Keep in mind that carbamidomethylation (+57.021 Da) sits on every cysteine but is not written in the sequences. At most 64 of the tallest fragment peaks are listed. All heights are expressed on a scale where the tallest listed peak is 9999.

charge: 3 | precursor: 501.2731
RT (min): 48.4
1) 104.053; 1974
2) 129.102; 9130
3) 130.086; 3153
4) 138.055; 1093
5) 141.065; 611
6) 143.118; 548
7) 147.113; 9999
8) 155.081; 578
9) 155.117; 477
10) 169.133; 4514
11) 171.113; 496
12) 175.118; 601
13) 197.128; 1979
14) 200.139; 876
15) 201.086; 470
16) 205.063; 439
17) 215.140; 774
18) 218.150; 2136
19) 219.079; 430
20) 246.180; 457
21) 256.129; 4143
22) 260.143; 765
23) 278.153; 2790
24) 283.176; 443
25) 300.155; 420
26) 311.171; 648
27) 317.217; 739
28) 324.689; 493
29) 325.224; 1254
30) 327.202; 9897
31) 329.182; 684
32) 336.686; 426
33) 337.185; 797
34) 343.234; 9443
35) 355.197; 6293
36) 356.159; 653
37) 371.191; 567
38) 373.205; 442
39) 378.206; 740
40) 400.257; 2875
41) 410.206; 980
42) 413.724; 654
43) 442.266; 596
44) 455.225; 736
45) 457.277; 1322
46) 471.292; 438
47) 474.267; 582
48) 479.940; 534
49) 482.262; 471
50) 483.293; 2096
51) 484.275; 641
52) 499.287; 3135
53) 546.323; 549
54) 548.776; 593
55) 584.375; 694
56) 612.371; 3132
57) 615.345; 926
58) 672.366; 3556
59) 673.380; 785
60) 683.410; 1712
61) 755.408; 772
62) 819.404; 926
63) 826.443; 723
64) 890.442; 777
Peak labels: 147.11 [y1 +K]; 218.15 [y2 +A]; 317.22 [y3 +V]; 546.32 [y6 +GTA]; 615.35 [y7 +S(-18.01)]; 672.37 [y8 +G]; 336.69 [y8²⁺]; 819.40 [y9 +M(+15.99)]; 410.21 [y9²⁺]; 890.44 [y10 +A]; 200.14 [b2 +KA]; 329.18 [b3 +E]; 442.27 [b4 +I]; 499.29 [b5 +G]; 612.37 [b6 +I]; 683.41 [b7 +A]; 129.10 [y1-H2O]; 130.09 [y1-NH3]; 471.29 [y5-H2O]; 755.41 [y9-CH4SO]; 378.21 [y9-CH4SO²⁺]; 826.44 [y10-CH4SO]; 311.17 [b3-H2O]; 482.26 [b5-NH3]; 548.78 [b12-H2O²⁺]; 584.38 [a6]; 479.94 [prec-CH4SO³⁺]; 300.16 [internal-EIG]; 371.19 [internal-AEIG]; 104.05 [immonium M]
Leading candidate: KAEIGIAM(+15.99)GS(-18.01)GTAVAK
Chance of being right: 70%
Other contenders: KAEIGIAM(+15.99)GSGT(-18.01)AVAK (20%)
Precursor neutral mass: 1500.797 Da

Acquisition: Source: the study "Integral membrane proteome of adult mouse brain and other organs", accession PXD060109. Material from Mus musculus was analysed. Label-free quantitative proteomics of integral membrane fractions from brain and other organs of adult wild-type mice, used to compare the abundance of calcium transport systems (PMCA, NCX, SERCA) across tissues. There is one run per tissue. The sample: genotype: wild type; material: skeletal muscle; extract: integral membrane fraction (carbonate-extracted); time: adult. Digestion enzyme: trypsin.